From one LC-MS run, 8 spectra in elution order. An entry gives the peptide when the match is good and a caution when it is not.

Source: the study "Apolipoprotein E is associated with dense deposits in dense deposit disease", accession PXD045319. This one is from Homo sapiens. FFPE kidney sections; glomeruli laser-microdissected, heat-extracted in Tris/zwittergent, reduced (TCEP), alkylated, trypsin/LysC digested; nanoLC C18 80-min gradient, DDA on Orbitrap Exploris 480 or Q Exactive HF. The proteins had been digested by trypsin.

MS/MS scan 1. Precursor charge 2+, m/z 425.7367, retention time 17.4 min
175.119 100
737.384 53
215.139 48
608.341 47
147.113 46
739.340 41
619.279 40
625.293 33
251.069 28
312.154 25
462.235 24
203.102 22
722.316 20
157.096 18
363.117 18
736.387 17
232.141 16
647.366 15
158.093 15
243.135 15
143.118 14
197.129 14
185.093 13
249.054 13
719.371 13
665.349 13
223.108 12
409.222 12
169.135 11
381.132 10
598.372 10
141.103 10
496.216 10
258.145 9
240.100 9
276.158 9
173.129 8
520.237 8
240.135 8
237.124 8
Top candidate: LEGFKEK
Conf.: 90%
Alternative assignments: none found
Formula: C39H63N9O12
Intensity explained: 31%
Protein match: Allograft inflammatory factor 1 (AIF1, P55008)
Protein positions: 47-53
Taxon: Homo sapiens
Measured neutral mass: 849.459 Da
Assignments:
| m/z | ion |
|---|---|
| 147.113 | y1 |
| 215.139 | a2 |
| 243.135 | b2 |
| 258.145 | y2-H2O |
| 276.158 | y2 |
| 462.235 | int(EGFK) |
| 608.341 | y5 |
| 719.371 | y6-H2O |
| 737.384 | y6 |

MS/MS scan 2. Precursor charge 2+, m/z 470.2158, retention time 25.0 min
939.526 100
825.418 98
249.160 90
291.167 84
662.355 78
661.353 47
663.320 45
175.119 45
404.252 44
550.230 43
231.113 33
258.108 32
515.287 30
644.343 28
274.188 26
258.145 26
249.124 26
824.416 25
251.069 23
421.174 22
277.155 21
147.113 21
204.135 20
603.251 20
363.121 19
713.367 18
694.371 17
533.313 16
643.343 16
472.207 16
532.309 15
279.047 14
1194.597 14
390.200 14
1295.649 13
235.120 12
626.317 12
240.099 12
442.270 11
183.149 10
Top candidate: EFLC(+57.02)DQK
Conf.: 90%
Alternative assignments: none found
Formula: C40H62N10O14S
Intensity explained: 14%
Protein match: Allograft inflammatory factor 1-like (AIF1L, Q9BQI0)
Protein positions: 32-38
Taxon: Homo sapiens
Measured neutral mass: 938.417 Da
Assignments:
| m/z | ion |
|---|---|
| 147.113 | y1 |
| 249.124 | a2 |
| 258.145 | y2-NH3 |
| 390.200 | b3 |
| 550.230 | b4 |
| 663.320 | y5 |
Likely also present: LYEQLSGK, charge 2, m/z 469.25; its peaks: y2 204.135, b2 277.155, y3 291.167, y4 404.252, y5 532.309, y6 661.353, y7 824.416

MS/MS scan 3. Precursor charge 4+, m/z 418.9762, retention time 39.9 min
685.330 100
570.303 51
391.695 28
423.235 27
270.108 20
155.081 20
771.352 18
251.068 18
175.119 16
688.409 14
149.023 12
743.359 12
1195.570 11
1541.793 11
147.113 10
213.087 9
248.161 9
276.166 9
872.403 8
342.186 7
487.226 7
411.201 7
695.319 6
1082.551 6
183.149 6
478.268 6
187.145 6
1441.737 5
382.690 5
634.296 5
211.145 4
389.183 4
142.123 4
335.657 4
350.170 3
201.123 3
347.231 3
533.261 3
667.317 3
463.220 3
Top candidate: ITGGRDFHTPIMVTK
Conf.: 90%
Alternative assignments: none found
Formula: C74H121N21O21S
Intensity explained: 15%
Protein match: PDZ and LIM domain protein 2 (PDLIM2, Q96JY6)
Protein positions: 17-31
Taxon: Homo sapiens
Measured neutral mass: 1671.876 Da
Assignments:
| m/z | ion |
|---|---|
| 147.113 | y1 |
| 187.145 | a2 |
| 248.161 | y2 |
| 347.231 | y3 |
| 478.268 | y4 |
| 533.261 | b10-NH3++ |
| 688.409 | y6 |
| 1082.551 | b10 |
| 1441.737 | y13-NH3 |
| 1541.793 | y14-H2O |

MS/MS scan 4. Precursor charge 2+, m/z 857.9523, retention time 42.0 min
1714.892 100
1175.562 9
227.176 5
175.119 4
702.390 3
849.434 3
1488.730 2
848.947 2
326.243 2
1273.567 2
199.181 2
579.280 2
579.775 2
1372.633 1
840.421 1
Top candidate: LLVVDQETDEELRR
Conf.: 90%
Alternative assignments: none found
Formula: C72H123N21O27
Intensity explained: 99%
Protein match: Na(+)/H(+) exchange regulatory cofactor NHE-RF2 (NHERF2, Q15599)
Protein positions: 85-98
Taxon: Homo sapiens
Measured neutral mass: 1713.890 Da
Assignments:
| m/z | ion |
|---|---|
| 175.119 | y1 |
| 199.181 | a2 |
| 227.176 | b2 |
| 326.243 | b3 |
| 579.280 | y9-H2O++ |
| 579.775 | y9-NH3++ |
| 702.390 | y5 |
| 848.947 | parent-H2O++ |
| 849.434 | parent-NH3++ |
| 1175.562 | y9 |
| 1273.567 | y10-NH3 |
| 1372.633 | y11-NH3 |
| 1488.730 | y12 |
| 1714.892 | parent |

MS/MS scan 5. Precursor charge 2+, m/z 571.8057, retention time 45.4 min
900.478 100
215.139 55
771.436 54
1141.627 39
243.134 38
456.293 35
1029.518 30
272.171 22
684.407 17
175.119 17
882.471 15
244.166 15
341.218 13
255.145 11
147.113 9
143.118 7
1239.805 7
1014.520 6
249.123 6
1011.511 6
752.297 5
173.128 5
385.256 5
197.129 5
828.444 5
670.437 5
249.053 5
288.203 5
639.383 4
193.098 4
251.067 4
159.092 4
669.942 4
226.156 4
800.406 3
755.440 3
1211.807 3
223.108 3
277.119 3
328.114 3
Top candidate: LEESLDALPR
Conf.: 99%
Alternative assignments: none found
Formula: C49H83N13O18
Intensity explained: 69%
Protein match: Rho family-interacting cell polarization regulator 1 (RIPOR1, Q6ZS17)
Protein positions: 1202-1211
Taxon: Homo sapiens
Measured neutral mass: 1141.597 Da
Assignments:
| m/z | ion |
|---|---|
| 175.119 | y1 |
| 215.139 | a2 |
| 243.134 | b2 |
| 255.145 | y2-NH3 |
| 272.171 | y2 |
| 385.256 | y3 |
| 456.293 | y4 |
| 684.407 | y6 |
| 771.436 | y7 |
| 882.471 | y8-H2O |
| 900.478 | y8 |
| 1011.511 | y9-H2O |
| 1029.518 | y9 |

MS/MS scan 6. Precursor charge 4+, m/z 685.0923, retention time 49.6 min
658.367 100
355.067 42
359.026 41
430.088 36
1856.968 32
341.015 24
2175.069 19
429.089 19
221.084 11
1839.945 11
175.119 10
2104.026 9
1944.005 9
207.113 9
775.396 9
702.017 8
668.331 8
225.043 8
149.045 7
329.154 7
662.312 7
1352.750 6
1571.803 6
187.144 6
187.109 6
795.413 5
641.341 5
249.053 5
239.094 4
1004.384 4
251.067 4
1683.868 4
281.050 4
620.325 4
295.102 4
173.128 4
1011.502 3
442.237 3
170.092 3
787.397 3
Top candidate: SFQSLAC(+57.02)SPGLPAADRLSYSGRPGSR
Conf.: 90%
Alternative assignments: none found
Formula: C116H185N37O38S
Intensity explained: 24%
Protein match: PDZ and LIM domain protein 2 (PDLIM2, Q96JY6)
Protein positions: 154-179
Taxon: Homo sapiens
Measured neutral mass: 2736.340 Da
Assignments:
| m/z | ion |
|---|---|
| 175.119 | y1 |
| 207.113 | a2 |
| 702.017 | y20+++ |
| 795.413 | y15++ |
| 1011.502 | b19++ |
| 1571.803 | y15-H2O |
| 1839.945 | y18-NH3 |
| 1856.968 | y18 |
| 1944.005 | y19 |
| 2104.026 | y20 |
| 2175.069 | y21 |

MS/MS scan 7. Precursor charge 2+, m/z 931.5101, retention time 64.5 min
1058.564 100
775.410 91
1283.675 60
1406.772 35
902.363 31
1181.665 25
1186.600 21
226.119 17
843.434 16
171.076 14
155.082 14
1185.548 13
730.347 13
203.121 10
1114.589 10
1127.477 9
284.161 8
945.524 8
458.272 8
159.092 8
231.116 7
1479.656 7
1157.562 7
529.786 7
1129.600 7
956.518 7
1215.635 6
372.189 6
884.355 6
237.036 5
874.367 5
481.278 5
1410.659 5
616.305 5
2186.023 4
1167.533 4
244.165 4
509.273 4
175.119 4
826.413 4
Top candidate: LEAAAPGAPGGLAGQLEALR
Conf.: 60%
Alternative assignments: something else, probability 40%
Measured neutral mass: 1861.006 Da
Assignments:
| m/z | ion |
|---|---|
| 175.119 | y1 |
| 226.119 | int(APG) |
| 1058.564 | b13-H2O |
| 1181.665 | y12 |
| 1406.772 | y15 |

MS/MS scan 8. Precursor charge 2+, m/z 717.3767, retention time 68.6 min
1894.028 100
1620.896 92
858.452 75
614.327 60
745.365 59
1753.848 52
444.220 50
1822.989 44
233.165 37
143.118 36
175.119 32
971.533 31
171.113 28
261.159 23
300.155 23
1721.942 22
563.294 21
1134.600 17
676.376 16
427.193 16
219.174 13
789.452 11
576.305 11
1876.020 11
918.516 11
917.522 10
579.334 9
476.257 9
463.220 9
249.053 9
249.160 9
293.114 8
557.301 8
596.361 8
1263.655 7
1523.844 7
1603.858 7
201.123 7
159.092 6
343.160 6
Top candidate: AVEYLLMGIPGDR
Conf.: 99%
Alternative assignments: none found
Formula: C64H104N16O19S
Intensity explained: 47%
Protein match: UV excision repair protein RAD23 homolog B (RAD23B, P54727)
Protein positions: 221-233
Taxon: Homo sapiens
Measured neutral mass: 1432.739 Da
Assignments:
| m/z | ion |
|---|---|
| 143.118 | a2 |
| 171.113 | b2 |
| 175.119 | y1 |
| 293.114 | int(EY) |
| 300.155 | b3 |
| 427.193 | y4-NH3 |
| 444.220 | y4 |
| 463.220 | b4 |
| 557.301 | y5 |
| 576.305 | b5 |
| 614.327 | y6 |
| 745.365 | y7 |
| 858.452 | y8 |
| 971.533 | y9 |
| 1134.600 | y10 |
| 1263.655 | y11 |